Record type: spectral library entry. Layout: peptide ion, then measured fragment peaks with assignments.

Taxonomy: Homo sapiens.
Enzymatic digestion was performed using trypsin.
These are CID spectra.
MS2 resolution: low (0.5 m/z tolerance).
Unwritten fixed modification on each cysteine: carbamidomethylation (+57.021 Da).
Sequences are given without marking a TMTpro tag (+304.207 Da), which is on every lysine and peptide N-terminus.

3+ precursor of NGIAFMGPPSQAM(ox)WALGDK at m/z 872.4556
419.2 (rel. 5) "b1"
451.3 (rel. 24) "y1"
452.3 (rel. 4) "y1 isotope"
546.8 (rel. 4)
566.4 (rel. 24) "y2"
567.2 (rel. 5) "y2 isotope"
589.4 (rel. 15) "b3"
605.4 (rel. 7) "y3-H2O"
622.3 (rel. 5)
623.4 (rel. 100) "y3"
624.4 (rel. 13) "y3 isotope"
660.4 (rel. 21) "b4"
661.5 (rel. 5) "b4 isotope"
681.4 (rel. 6)
699.4 (rel. 4)
718.4 (rel. 6) "y4-H2O"
718.9 (rel. 8)
726.6 (rel. 18)
735.4 (rel. 4)
736.5 (rel. 40) "y4"
737.5 (rel. 7) "y4 isotope"
738.4 (rel. 16) "b12^2"
738.9 (rel. 5)
745.4 (rel. 8)
761.4 (rel. 5)
761.8 (rel. 4)
762.3 (rel. 3)
763.3 (rel. 5)
770.9 (rel. 9)
771.4 (rel. 5)
780.2 (rel. 5)
797.4 (rel. 3)
798.9 (rel. 6)
806.4 (rel. 15)
807.5 (rel. 53) "y5 or b5"
808.5 (rel. 10)
810.9 (rel. 30) "y12^2"
811.4 (rel. 16)
811.9 (rel. 10)
812.4 (rel. 7)
814.3 (rel. 6)
839.0 (rel. 4)
839.4 (rel. 27) "y13^2"
840.0 (rel. 19)
844.4 (rel. 4)
845.5 (rel. 4)
851.5 (rel. 6)
854.4 (rel. 7)
855.0 (rel. 4)
855.5 (rel. 4)
860.4 (rel. 5)
860.9 (rel. 9)
885.2 (rel. 9)
895.0 (rel. 6)
904.9 (rel. 19) "y14^2 or b14^2"
905.4 (rel. 12)
906.0 (rel. 4)
914.8 (rel. 9)
915.2 (rel. 6)
921.4 (rel. 4) "b6-NH3"
931.9 (rel. 6)
937.4 (rel. 5)
938.5 (rel. 65) "b6"
939.5 (rel. 23) "b6 isotope"
940.4 (rel. 45) "b15^2"
940.9 (rel. 33)
941.5 (rel. 6)
942.3 (rel. 11)
943.4 (rel. 4)
978.4 (rel. 7)
979.4 (rel. 4)
988.4 (rel. 5)
993.6 (rel. 9) "y6"
994.5 (rel. 6) "y6 isotope"
995.5 (rel. 57) "b7"
996.5 (rel. 18) "b7 isotope"
997.0 (rel. 21) "b16^2"
997.5 (rel. 23)
998.4 (rel. 11)
999.5 (rel. 4)
1014.0 (rel. 3) "y16^2"
1025.5 (rel. 11) "b17^2"
1025.9 (rel. 9)
1055.4 (rel. 12)
1056.5 (rel. 4)
1073.4 (rel. 4)
1083.0 (rel. 5)
1083.5 (rel. 4)
1112.5 (rel. 5)
1140.6 (rel. 5) "y7"
1170.5 (rel. 5)
1211.6 (rel. 8) "y8"
1220.5 (rel. 4)
1227.5 (rel. 6)
1276.7 (rel. 4) "b10"
1291.5 (rel. 4)
1404.7 (rel. 12) "b11"
1405.7 (rel. 6) "b11 isotope"
1475.7 (rel. 5) "b12"
1622.7 (rel. 4) "b13"
How sure: confident

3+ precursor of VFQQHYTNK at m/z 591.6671
230.1 (rel. 7)
305.2 (rel. 9)
323.2 (rel. 10)
388.3 (rel. 6)
404.3 (rel. 12) "b1"
418.3 (rel. 9)
450.2 (rel. 6)
451.4 (rel. 44) "y1"
452.3 (rel. 8) "y1 isotope"
458.7 (rel. 28)
459.2 (rel. 12)
472.7 (rel. 69) "b5^2"
473.2 (rel. 26)
483.7 (rel. 23) "y5^2"
521.3 (rel. 7)
540.1 (rel. 8)
540.6 (rel. 20)
548.3 (rel. 13) "y2-NH3 or y6^2"
551.3 (rel. 11) "b2"
552.1 (rel. 7)
552.7 (rel. 11)
554.3 (rel. 62) "b6^2"
554.9 (rel. 24)
555.9 (rel. 13)
556.3 (rel. 9)
559.3 (rel. 11)
562.9 (rel. 6)
565.3 (rel. 36) "y2"
566.3 (rel. 8) "y2 isotope"
567.2 (rel. 11)
567.7 (rel. 6)
570.2 (rel. 12)
570.6 (rel. 12)
571.5 (rel. 9)
573.3 (rel. 6)
574.7 (rel. 10)
575.6 (rel. 12)
576.1 (rel. 10)
576.5 (rel. 7)
576.8 (rel. 9)
577.3 (rel. 11)
579.5 (rel. 7)
579.9 (rel. 23)
580.3 (rel. 13)
581.7 (rel. 10)
582.3 (rel. 10)
582.7 (rel. 24)
585.2 (rel. 11)
585.6 (rel. 48)
585.9 (rel. 69) "parent-H2O^3"
604.8 (rel. 8) "b7^2"
622.3 (rel. 7)
634.3 (rel. 7)
648.3 (rel. 6) "y3-H2O"
649.3 (rel. 10) "y3-NH3"
661.7 (rel. 9)
662.2 (rel. 10)
662.7 (rel. 6)
665.3 (rel. 8)
666.4 (rel. 95) "y3"
667.3 (rel. 15) "y3 isotope"
670.8 (rel. 11)
671.4 (rel. 6)
679.4 (rel. 15) "b3"
681.4 (rel. 11)
700.4 (rel. 6)
707.3 (rel. 8)
731.6 (rel. 13)
732.2 (rel. 8)
735.2 (rel. 13)
735.6 (rel. 9)
735.9 (rel. 20)
736.3 (rel. 16)
736.6 (rel. 16)
737.2 (rel. 7)
762.4 (rel. 7)
763.3 (rel. 8)
772.3 (rel. 8)
772.8 (rel. 7)
798.4 (rel. 7)
799.8 (rel. 8)
800.3 (rel. 8)
800.8 (rel. 15)
801.4 (rel. 9)
806.3 (rel. 24)
806.8 (rel. 45)
807.4 (rel. 100) "b4"
807.9 (rel. 31)
808.4 (rel. 59)
808.9 (rel. 83)
809.4 (rel. 78)
809.9 (rel. 90)
810.4 (rel. 42)
810.8 (rel. 10)
822.4 (rel. 7)
829.4 (rel. 48) "y4"
830.4 (rel. 9) "y4 isotope"
871.3 (rel. 9)
1026.5 (rel. 10)
1027.4 (rel. 9)
How sure: confident

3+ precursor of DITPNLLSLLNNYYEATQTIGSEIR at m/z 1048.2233
417.3 (rel. 9) "y3"
451.4 (rel. 7)
479.8 (rel. 7)
504.2 (rel. 16) "y4"
533.3 (rel. 9) "b2"
548.4 (rel. 12)
561.3 (rel. 92) "y5"
562.3 (rel. 23) "y5 isotope"
627.2 (rel. 6)
634.3 (rel. 23) "b3"
674.4 (rel. 19) "y6"
675.4 (rel. 7)
703.2 (rel. 6)
775.4 (rel. 56) "y7"
776.4 (rel. 30) "y7 isotope"
807.4 (rel. 8) "b12^2"
831.5 (rel. 47)
832.4 (rel. 7)
845.4 (rel. 6) "b5"
867.4 (rel. 14)
867.9 (rel. 7)
879.9 (rel. 6)
880.5 (rel. 6)
888.4 (rel. 35)
889.0 (rel. 45) "b13^2"
889.5 (rel. 18)
903.5 (rel. 19) "y8"
904.5 (rel. 6) "y8 isotope"
944.4 (rel. 6)
947.3 (rel. 7)
958.6 (rel. 12) "b6"
961.5 (rel. 5)
970.4 (rel. 9)
986.5 (rel. 7) "y9-H2O"
997.4 (rel. 16)
997.9 (rel. 9)
1004.5 (rel. 27) "y9"
1005.5 (rel. 20) "y9 isotope"
1008.5 (rel. 7)
1016.4 (rel. 6)
1024.2 (rel. 6)
1026.0 (rel. 9)
1026.5 (rel. 13)
1027.9 (rel. 12)
1028.6 (rel. 6)
1030.5 (rel. 21)
1030.9 (rel. 14)
1031.2 (rel. 12)
1031.5 (rel. 8)
1036.5 (rel. 15)
1037.0 (rel. 25) "y18^2"
1070.5 (rel. 6)
1071.6 (rel. 24) "b7"
1072.6 (rel. 16) "b7 isotope"
1075.5 (rel. 16) "y10"
1076.7 (rel. 16)
1083.6 (rel. 7)
1103.0 (rel. 7)
1112.0 (rel. 12)
1120.5 (rel. 10)
1121.0 (rel. 20) "b17^2"
1121.6 (rel. 12)
1140.5 (rel. 8)
1158.6 (rel. 9) "b8"
1159.6 (rel. 6) "b8 isotope"
1176.5 (rel. 6)
1181.6 (rel. 6)
1184.5 (rel. 7)
1185.0 (rel. 7)
1204.6 (rel. 18) "y11"
1205.5 (rel. 15) "y11 isotope"
1220.6 (rel. 7)
1226.1 (rel. 16) "b19-H2O^2"
1226.5 (rel. 32)
1227.0 (rel. 21)
1227.5 (rel. 6)
1235.1 (rel. 11)
1235.6 (rel. 32) "b19^2"
1236.0 (rel. 18)
1271.7 (rel. 15) "b9"
1272.8 (rel. 11) "b9 isotope"
1274.2 (rel. 6)
1282.6 (rel. 28) "b20-H2O^2"
1283.1 (rel. 100)
1283.6 (rel. 53)
1284.1 (rel. 7)
1292.1 (rel. 8)
1311.6 (rel. 7)
1320.2 (rel. 6)
1320.6 (rel. 20) "b21^2"
1321.2 (rel. 11)
1367.7 (rel. 26) "y12"
1368.7 (rel. 16) "y12 isotope"
1369.7 (rel. 6)
1384.8 (rel. 22) "b10"
1385.8 (rel. 18) "b10 isotope"
1484.7 (rel. 5)
1485.2 (rel. 11) "b24^2"
1485.7 (rel. 9)
1499.8 (rel. 5)
How sure: confident

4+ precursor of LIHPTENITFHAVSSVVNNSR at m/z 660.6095
334.7 (rel. 14) "b3^2"
336.2 (rel. 10)
418.2 (rel. 47) "b1"
451.3 (rel. 29)
490.2 (rel. 19) "y4"
506.2 (rel. 10)
517.4 (rel. 28)
527.3 (rel. 21)
530.3 (rel. 11)
530.8 (rel. 14)
531.3 (rel. 38) "b2"
532.3 (rel. 16) "b2 isotope"
536.5 (rel. 43)
537.0 (rel. 38) "b11^3"
554.2 (rel. 11)
554.6 (rel. 10)
559.3 (rel. 71)
560.2 (rel. 60)
560.5 (rel. 80) "b12^3"
560.9 (rel. 20)
580.3 (rel. 10)
584.3 (rel. 28)
585.2 (rel. 17)
587.3 (rel. 16)
587.8 (rel. 13)
589.3 (rel. 64) "y5"
590.2 (rel. 13) "y5 isotope"
593.2 (rel. 40)
593.6 (rel. 72) "b13^3"
594.6 (rel. 99)
595.1 (rel. 30)
595.6 (rel. 10)
599.4 (rel. 13)
601.2 (rel. 15)
610.7 (rel. 10)
611.8 (rel. 16)
616.4 (rel. 31)
617.3 (rel. 14)
622.2 (rel. 12)
622.6 (rel. 28)
633.4 (rel. 11)
635.1 (rel. 13)
636.1 (rel. 12)
639.2 (rel. 21)
639.6 (rel. 17)
640.0 (rel. 17)
640.4 (rel. 19)
641.3 (rel. 17)
642.3 (rel. 20)
642.7 (rel. 13)
643.3 (rel. 14)
644.4 (rel. 17)
645.6 (rel. 53)
646.2 (rel. 10)
647.4 (rel. 11)
649.0 (rel. 15)
650.3 (rel. 10)
651.3 (rel. 30)
651.9 (rel. 80)
653.2 (rel. 24)
653.7 (rel. 11)
668.4 (rel. 36) "b3"
669.4 (rel. 10) "b3 isotope"
678.3 (rel. 20)
678.7 (rel. 11)
688.3 (rel. 24) "y6"
713.8 (rel. 10)
726.9 (rel. 16)
727.3 (rel. 16)
730.8 (rel. 10)
735.8 (rel. 15)
763.6 (rel. 10)
766.4 (rel. 15)
769.1 (rel. 12)
775.4 (rel. 33) "y7"
794.4 (rel. 13)
804.3 (rel. 20)
807.3 (rel. 23)
807.8 (rel. 11)
809.4 (rel. 13)
828.6 (rel. 10)
835.4 (rel. 11)
835.8 (rel. 15)
836.5 (rel. 14)
857.6 (rel. 10)
858.0 (rel. 12)
862.4 (rel. 100) "y8"
863.4 (rel. 26) "y8 isotope"
903.3 (rel. 18)
912.5 (rel. 12)
961.4 (rel. 45) "y9"
962.4 (rel. 20) "y9 isotope"
986.4 (rel. 11) "y18^2"
986.9 (rel. 15)
987.5 (rel. 10)
1032.5 (rel. 34) "y10"
1033.5 (rel. 17) "y10 isotope"
1117.5 (rel. 10)
1164.6 (rel. 10)
1188.5 (rel. 45)
How sure: confident

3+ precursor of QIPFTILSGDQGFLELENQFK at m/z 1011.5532
401.2 (rel. 5)
428.3 (rel. 4)
451.3 (rel. 13) "y1"
488.3 (rel. 4)
542.2 (rel. 3)
546.4 (rel. 13) "b2"
592.3 (rel. 3)
598.3 (rel. 15) "y2"
726.4 (rel. 4) "y3"
758.4 (rel. 4)
781.4 (rel. 8) "b12^2"
790.5 (rel. 5) "b4"
840.5 (rel. 13) "y4"
845.5 (rel. 4)
854.8 (rel. 4)
891.6 (rel. 3) "b5"
932.5 (rel. 3)
946.2 (rel. 3)
951.6 (rel. 4)
952.5 (rel. 3)
958.5 (rel. 7) "y14^2"
962.1 (rel. 5)
964.3 (rel. 4)
966.6 (rel. 3)
969.5 (rel. 13) "y5"
970.5 (rel. 7) "y5 isotope"
972.1 (rel. 10)
972.9 (rel. 5)
975.4 (rel. 6)
976.1 (rel. 5)
978.3 (rel. 23)
979.0 (rel. 3)
979.5 (rel. 14)
980.1 (rel. 3)
980.5 (rel. 6)
981.0 (rel. 3)
981.5 (rel. 5)
984.9 (rel. 5)
985.5 (rel. 6)
986.5 (rel. 10) "b6-H2O"
987.5 (rel. 4) "b6-H2O isotope"
992.2 (rel. 4)
993.3 (rel. 5)
994.2 (rel. 3)
995.3 (rel. 6)
998.2 (rel. 6)
999.8 (rel. 6)
1001.0 (rel. 8)
1065.8 (rel. 4)
1082.5 (rel. 7) "y6"
1083.6 (rel. 3) "y6 isotope"
1092.2 (rel. 6)
1092.7 (rel. 4)
1096.8 (rel. 3)
1110.9 (rel. 4)
1111.7 (rel. 3)
1114.3 (rel. 4)
1117.6 (rel. 13) "b7"
1120.4 (rel. 9)
1120.9 (rel. 6)
1137.3 (rel. 4)
1140.0 (rel. 3)
1142.4 (rel. 57)
1143.5 (rel. 6)
1147.0 (rel. 5)
1147.7 (rel. 3)
1155.2 (rel. 4)
1159.6 (rel. 19)
1160.3 (rel. 3)
1160.6 (rel. 3)
1164.2 (rel. 100)
1165.6 (rel. 4)
1166.7 (rel. 3)
1171.5 (rel. 9)
1172.5 (rel. 4)
1173.7 (rel. 3)
1177.0 (rel. 5)
1189.6 (rel. 3)
1193.1 (rel. 3)
1194.4 (rel. 4)
1204.6 (rel. 7)
1205.8 (rel. 4)
1206.2 (rel. 3)
1209.1 (rel. 4)
1210.0 (rel. 3)
1211.6 (rel. 6) "y7"
1212.6 (rel. 3) "y7 isotope"
1214.5 (rel. 3)
1218.1 (rel. 12) "b19^2"
1218.7 (rel. 11)
1221.5 (rel. 3)
1228.9 (rel. 4)
1230.1 (rel. 4)
1274.8 (rel. 10)
1291.6 (rel. 17) "b20^2 or y20-H2O^2"
1292.1 (rel. 18)
1324.7 (rel. 5) "y8"
1376.7 (rel. 3) "b10"
1504.7 (rel. 4) "b11"
1708.8 (rel. 3) "b13"
How sure: confident